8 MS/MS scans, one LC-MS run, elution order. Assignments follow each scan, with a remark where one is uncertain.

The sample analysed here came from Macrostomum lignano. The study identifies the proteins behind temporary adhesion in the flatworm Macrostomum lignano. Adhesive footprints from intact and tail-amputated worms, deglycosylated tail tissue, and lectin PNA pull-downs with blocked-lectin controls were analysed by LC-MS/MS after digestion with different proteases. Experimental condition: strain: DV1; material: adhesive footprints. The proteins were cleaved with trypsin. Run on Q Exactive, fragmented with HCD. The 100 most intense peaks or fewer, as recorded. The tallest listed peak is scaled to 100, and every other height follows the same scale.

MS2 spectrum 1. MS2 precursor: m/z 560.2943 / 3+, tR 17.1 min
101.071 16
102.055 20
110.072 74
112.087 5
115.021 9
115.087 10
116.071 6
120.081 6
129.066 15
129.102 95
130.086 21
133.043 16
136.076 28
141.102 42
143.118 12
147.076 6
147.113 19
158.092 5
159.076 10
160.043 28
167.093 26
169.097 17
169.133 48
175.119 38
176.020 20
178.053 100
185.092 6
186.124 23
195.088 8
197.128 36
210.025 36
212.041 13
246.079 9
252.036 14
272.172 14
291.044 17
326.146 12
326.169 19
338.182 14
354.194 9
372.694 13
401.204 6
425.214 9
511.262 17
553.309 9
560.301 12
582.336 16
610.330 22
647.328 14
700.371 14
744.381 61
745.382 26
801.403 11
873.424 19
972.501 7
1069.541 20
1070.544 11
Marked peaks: 102.055 imm. E; 110.072 imm. H; 112.087 imm. R-NH3; 133.043 imm. C(cam); 158.092 y(1)-NH3; 175.119 y(1); 186.124 b(1); 272.172 y(2); 326.146 int. STH; 326.169 int. PVE; 338.182 int. THV; 354.194 b(6)^2+; 372.694 y(6)^2+; 425.214 int. STHV; 511.262 b(4); 582.336 a(5); 610.330 b(5); 647.328 y(5); 744.381 y(6); 745.382 y(6) 13C; 873.424 y(7); 972.501 y(8); 1069.541 y(9); 1070.544 y(9) 13C
Top candidate: (cam)-KSTHVPVEPSC(cam)KPR (prob. 0.45); KSTH(cam)VPVEPSC(cam)KPR (prob. 0.25)
The doubt is over which residue is modified.

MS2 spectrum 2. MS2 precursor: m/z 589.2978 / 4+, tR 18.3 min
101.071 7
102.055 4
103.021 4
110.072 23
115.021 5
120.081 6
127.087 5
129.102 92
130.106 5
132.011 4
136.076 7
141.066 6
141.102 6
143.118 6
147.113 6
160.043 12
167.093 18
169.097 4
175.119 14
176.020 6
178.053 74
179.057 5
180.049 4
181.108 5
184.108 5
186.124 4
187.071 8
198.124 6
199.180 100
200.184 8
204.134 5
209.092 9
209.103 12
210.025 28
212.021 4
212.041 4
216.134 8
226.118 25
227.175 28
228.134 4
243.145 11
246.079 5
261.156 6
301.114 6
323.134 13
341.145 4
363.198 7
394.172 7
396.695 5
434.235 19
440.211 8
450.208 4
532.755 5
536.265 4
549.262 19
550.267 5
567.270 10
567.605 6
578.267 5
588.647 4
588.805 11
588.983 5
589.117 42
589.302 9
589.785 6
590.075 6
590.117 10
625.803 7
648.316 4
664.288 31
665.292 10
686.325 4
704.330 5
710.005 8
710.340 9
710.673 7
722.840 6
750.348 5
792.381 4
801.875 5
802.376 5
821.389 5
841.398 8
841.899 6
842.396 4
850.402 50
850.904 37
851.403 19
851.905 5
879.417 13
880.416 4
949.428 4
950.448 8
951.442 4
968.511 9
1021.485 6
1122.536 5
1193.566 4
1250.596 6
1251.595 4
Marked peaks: 110.072 imm. H; 175.119 y(1); 187.071 int. AD; 198.124 int. SK-H2O; 199.180 a(2); 200.184 a(2) 13C; 216.134 int. SK; 227.175 b(2); 243.145 int. NK; 301.114 int. ADN; 363.198 y(3); 396.695 y(7)^2+; 434.235 y(4); 440.211 y(8)^2+; 450.208 int. PSAH(cam); 532.755 y(21)^4+; 549.262 y(5); 550.267 y(5) 13C; 567.270 y(17)^3+; 567.605 y(17)^3+ 13C; 578.267 int. PSAH(cam)GA; 625.803 y(13)^2+; 664.288 y(6); 665.292 y(6) 13C; 686.325 y(20)^3+; 710.005 y(21)^3+; 710.340 y(21)^3+ 13C; 710.673 y(21)^3+ 13C2; 722.840 y(14)^2+; 792.381 y(7); 801.875 y(16)^2+; 802.376 y(16)^2+ 13C; 841.398 y(17)-H2O^2+; 841.899 y(17)-H2O^2+ 13C; 842.396 y(17)-H2O^2+ 13C2; 850.402 y(17)^2+; 850.904 y(17)^2+ 13C; 851.403 y(17)^2+ 13C2; 851.905 y(17)^2+ 13C3; 879.417 y(8); 880.416 y(8) 13C; 950.448 y(9); 1021.485 y(10); 1122.536 y(11); 1193.566 y(12); 1250.596 y(13); 1251.595 y(13) 13C
Top candidate: LIADNKPSAH(cam)GATAASKDDATSR (prob. 0.90)
Formula: C96H160N32O37
Error: -0.1 ppm
Bonds covered: 17 of 22
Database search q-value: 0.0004

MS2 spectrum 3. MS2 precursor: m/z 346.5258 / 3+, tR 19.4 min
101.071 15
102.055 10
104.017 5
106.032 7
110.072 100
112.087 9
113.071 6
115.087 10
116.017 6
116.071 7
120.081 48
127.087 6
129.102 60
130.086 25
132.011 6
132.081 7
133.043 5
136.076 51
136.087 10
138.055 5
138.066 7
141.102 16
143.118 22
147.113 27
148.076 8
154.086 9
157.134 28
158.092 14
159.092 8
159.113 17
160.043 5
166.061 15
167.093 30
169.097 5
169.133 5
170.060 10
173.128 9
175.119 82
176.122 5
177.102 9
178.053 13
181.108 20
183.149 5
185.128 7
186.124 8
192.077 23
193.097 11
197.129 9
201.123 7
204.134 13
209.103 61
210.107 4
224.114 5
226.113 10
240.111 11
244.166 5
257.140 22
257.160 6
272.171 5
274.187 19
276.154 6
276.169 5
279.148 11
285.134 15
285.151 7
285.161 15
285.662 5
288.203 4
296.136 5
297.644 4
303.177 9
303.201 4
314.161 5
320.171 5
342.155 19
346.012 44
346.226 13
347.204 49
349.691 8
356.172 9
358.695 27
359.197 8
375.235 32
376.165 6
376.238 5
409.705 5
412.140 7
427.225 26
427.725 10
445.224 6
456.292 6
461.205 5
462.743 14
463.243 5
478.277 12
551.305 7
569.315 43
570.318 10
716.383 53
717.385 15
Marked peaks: 110.072 imm. H; 112.087 imm. R-NH3; 120.081 imm. F; 157.134 a(2); 158.092 y(1)-NH3; 175.119 y(1); 176.122 y(1) 13C; 185.128 b(2); 257.160 y(2)-NH3; 274.187 y(2); 276.154 y(4)-H2O^2+; 285.151 y(6)^3+; 285.161 y(4)^2+; 285.662 y(4)^2+ 13C; 349.691 y(5)-H2O^2+; 356.172 int. AHF; 358.695 y(5)^2+; 359.197 y(5)^2+ 13C; 375.235 y(3); 376.238 y(3) 13C; 427.225 y(6)^2+; 427.725 y(6)^2+ 13C; 462.743 y(7)^2+; 463.243 y(7)^2+ 13C; 551.305 y(4)-H2O; 569.315 y(4); 570.318 y(4) 13C; 716.383 y(5); 717.385 y(5) 13C
Top candidate: LAHFH(cam)TVR (prob. 0.90)
Formula: C47H72N16O11
Error: -1.0 ppm
Bonds covered: 7 of 7
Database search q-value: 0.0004

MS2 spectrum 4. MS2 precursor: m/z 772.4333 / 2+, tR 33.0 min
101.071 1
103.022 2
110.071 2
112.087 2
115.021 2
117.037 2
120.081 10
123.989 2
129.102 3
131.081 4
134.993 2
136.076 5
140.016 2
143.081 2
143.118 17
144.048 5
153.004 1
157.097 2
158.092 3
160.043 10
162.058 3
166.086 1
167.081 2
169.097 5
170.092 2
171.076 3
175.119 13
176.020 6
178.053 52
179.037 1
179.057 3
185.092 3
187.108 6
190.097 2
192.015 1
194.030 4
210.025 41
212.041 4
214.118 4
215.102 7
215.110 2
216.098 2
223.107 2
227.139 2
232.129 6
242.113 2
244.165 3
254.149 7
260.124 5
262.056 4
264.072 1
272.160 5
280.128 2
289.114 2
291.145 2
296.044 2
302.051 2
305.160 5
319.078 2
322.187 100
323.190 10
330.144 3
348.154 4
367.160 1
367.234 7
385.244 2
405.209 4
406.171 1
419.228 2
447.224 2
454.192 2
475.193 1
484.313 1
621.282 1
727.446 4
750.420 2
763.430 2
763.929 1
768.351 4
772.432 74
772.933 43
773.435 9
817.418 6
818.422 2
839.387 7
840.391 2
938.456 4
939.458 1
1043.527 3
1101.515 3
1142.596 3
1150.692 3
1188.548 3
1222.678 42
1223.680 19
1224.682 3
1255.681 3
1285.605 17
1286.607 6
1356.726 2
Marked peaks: 112.087 imm. R-NH3; 120.081 imm. F; 143.118 a(1); 157.097 int. PS-CO; 158.092 y(1)-NH3; 167.081 int. PS-H2O; 169.097 int. VS-H2O; 175.119 y(1); 185.092 int. PS; 187.108 int. VS; 215.102 int. VD; 244.165 a(2); 254.149 b(2)-H2O; 272.160 b(2); 305.160 y(2)-NH3; 322.187 y(2); 323.190 y(2) 13C; 367.234 b(3)-H2O; 385.244 b(3); 484.313 b(4); 727.446 b(6); 763.430 p-H2O^2+; 763.929 p-H2O^2+ 13C; 772.432 p^2+; 772.933 p^2+ 13C; 773.435 p^2+ 13C2; 817.418 y(7); 818.422 y(7) 13C; 1043.527 y(9)-NH3; 1142.596 y(10)-NH3; 1222.678 b(11); 1223.680 b(11) 13C; 1224.682 b(11) 13C2; 1255.681 y(11)-NH3; 1356.726 y(12)-NH3
Top candidate: (cam)-ITIVSRPSPVDFR (prob. 0.70)

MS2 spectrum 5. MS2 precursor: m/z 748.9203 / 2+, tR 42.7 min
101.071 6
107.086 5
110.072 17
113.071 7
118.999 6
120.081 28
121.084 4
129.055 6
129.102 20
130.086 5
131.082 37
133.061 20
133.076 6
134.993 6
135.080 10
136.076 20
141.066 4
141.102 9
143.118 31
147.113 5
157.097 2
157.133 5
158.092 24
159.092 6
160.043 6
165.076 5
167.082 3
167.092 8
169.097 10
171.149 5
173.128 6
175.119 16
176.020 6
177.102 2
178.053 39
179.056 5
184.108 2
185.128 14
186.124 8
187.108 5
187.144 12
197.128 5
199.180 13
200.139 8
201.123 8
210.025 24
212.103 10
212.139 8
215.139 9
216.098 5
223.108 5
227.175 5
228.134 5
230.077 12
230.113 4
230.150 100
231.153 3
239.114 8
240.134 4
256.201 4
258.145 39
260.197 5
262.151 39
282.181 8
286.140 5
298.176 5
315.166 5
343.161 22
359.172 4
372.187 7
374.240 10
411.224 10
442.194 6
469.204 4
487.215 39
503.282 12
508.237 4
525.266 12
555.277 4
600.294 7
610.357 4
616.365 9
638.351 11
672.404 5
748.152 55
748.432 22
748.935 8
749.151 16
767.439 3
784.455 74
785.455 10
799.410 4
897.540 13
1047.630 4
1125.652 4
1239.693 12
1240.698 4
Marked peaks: 129.102 y(1)-H2O; 130.086 y(1)-NH3; 131.082 a(1); 147.113 y(1); 230.150 a(2); 231.153 a(2) 13C; 240.134 b(2)-H2O; 258.145 b(2); 260.197 y(2); 282.181 int. IPA; 343.161 int. NDL; 372.187 b(3); 374.240 y(3); 411.224 int. PAIE; 469.204 b(4)-H2O; 487.215 b(4); 503.282 y(4); 525.266 int. PAIEN; 600.294 b(5); 616.365 y(5); 638.351 int. PAIENL; 784.455 y(7); 785.455 y(7) 13C; 897.540 y(8); 1125.652 y(10); 1239.693 y(11); 1240.698 y(11) 13C
Top candidate: (cam)-TVNDLIPAIENLK (prob. 0.70)

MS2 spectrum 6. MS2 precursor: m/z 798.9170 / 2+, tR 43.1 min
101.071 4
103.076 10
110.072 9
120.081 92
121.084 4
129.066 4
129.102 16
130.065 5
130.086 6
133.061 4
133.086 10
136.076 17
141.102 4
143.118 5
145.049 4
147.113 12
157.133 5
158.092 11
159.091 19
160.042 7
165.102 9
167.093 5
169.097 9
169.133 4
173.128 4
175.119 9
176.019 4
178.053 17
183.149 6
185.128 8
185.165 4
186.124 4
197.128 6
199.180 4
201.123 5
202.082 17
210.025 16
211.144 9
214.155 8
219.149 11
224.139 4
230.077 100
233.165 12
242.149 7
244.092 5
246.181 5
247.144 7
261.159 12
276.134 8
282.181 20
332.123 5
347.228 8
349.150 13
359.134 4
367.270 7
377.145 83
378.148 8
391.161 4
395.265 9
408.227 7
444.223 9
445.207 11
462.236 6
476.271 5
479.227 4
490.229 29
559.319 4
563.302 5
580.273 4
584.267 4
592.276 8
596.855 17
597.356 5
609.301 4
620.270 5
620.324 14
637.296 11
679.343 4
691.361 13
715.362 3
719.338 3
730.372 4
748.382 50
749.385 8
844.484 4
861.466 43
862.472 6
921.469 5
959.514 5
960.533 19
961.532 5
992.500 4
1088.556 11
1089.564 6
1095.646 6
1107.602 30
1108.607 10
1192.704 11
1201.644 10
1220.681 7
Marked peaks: 101.071 int. GA-CO; 120.081 imm. F; 121.084 imm. F 13C; 129.066 int. GA; 129.102 y(1)-H2O; 130.086 y(1)-NH3; 147.113 y(1); 173.128 int. TV-CO; 201.123 int. TV; 202.082 a(2); 219.149 int. FV-CO; 230.077 b(2); 233.165 int. FI-CO; 242.149 int. IGA; 246.181 y(2); 247.144 int. FV; 261.159 int. FI; 347.228 y(3); 349.150 a(3); 359.134 b(3)-H2O; 377.145 b(3); 378.148 b(3) 13C; 408.227 int. FIF; 462.236 a(4); 476.271 y(4); 490.229 b(4); 563.302 y(5); 609.301 a(5); 620.324 y(6); 637.296 b(5); 691.361 y(7); 730.372 y(8)-H2O; 748.382 y(8); 749.385 y(8) 13C; 861.466 y(9); 862.472 y(9) 13C; 960.533 y(10); 961.532 y(10) 13C; 1107.602 y(11); 1108.607 y(11) 13C; 1220.681 y(12)
Top candidate: (cam)-GDFIFVIGAGSETVK (prob. 0.50); GD(cam)FIFVIGAGSETVK (prob. 0.15)
The doubt is over which residue is modified.

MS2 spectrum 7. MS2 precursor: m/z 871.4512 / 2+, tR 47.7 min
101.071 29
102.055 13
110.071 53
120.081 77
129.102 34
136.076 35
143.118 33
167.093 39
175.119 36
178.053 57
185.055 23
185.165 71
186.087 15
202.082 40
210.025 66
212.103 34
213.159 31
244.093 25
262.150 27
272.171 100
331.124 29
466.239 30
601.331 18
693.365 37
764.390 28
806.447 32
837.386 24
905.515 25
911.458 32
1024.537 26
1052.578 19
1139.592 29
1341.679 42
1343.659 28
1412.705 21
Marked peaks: 101.071 imm. Q; 102.055 imm. E; 120.081 imm. F; 136.076 imm. Y; 175.119 y(1); 185.165 a(2); 186.087 int. GQ; 213.159 b(2); 272.171 y(2); 601.331 y(5); 764.390 y(6); 911.458 y(7); 1024.537 y(8); 1343.659 y(11)
Top candidate: LVGQGFDLFYSIEPR via the M+1 peak (prob. 0.99)
Formula: C82H121N19O23
Bonds covered: 8 of 14
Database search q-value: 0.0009

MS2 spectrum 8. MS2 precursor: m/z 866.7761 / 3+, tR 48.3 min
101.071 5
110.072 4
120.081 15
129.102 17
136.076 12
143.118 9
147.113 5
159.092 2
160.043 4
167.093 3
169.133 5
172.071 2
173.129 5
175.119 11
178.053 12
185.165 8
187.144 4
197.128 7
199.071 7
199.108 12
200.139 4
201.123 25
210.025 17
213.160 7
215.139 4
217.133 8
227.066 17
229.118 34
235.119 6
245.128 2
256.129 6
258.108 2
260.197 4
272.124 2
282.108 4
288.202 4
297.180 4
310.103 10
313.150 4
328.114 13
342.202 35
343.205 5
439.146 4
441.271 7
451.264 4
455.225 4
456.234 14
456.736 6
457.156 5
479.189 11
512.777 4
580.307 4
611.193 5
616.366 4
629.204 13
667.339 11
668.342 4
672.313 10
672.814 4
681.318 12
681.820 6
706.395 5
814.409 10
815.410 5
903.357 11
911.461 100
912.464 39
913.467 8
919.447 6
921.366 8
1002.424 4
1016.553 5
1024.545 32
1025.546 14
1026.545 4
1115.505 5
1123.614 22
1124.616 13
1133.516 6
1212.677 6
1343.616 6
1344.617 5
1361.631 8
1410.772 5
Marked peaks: 110.072 imm. H; 120.081 imm. F; 136.076 imm. Y; 169.133 int. VP-CO; 172.071 int. GN; 175.119 y(1); 185.165 int. IV-CO; 197.128 int. VP; 201.123 a(2); 213.160 int. IV; 217.133 int. PF-CO; 229.118 b(2); 235.119 int. PH; 245.128 int. PF; 288.202 y(2); 342.202 b(3); 343.205 b(3) 13C; 441.271 b(4); 451.264 y(3); 456.234 y(7)^2+; 456.736 y(7)^2+ 13C; 479.189 int. PHED; 512.777 y(8)^2+; 580.307 y(4); 667.339 y(5); 668.342 y(5) 13C; 672.313 b(13)-H2O^2+; 672.814 b(13)-H2O^2+ 13C; 681.318 b(13)^2+; 681.820 b(13)^2+ 13C; 814.409 y(6); 815.410 y(6) 13C; 911.461 y(7); 912.464 y(7) 13C; 913.467 y(7) 13C2; 919.447 b(8); 1024.545 y(8); 1025.546 y(8) 13C; 1026.545 y(8) 13C2; 1123.614 y(9); 1124.616 y(9) 13C; 1343.616 b(13)-H2O; 1344.617 b(13)-H2O 13C; 1361.631 b(13)
Top candidate: DLIVPHEDPSGNSLVLPFSEYLR via the M+1 peak (prob. 0.99)
Formula: C118H181N29O37
Bonds covered: 14 of 22
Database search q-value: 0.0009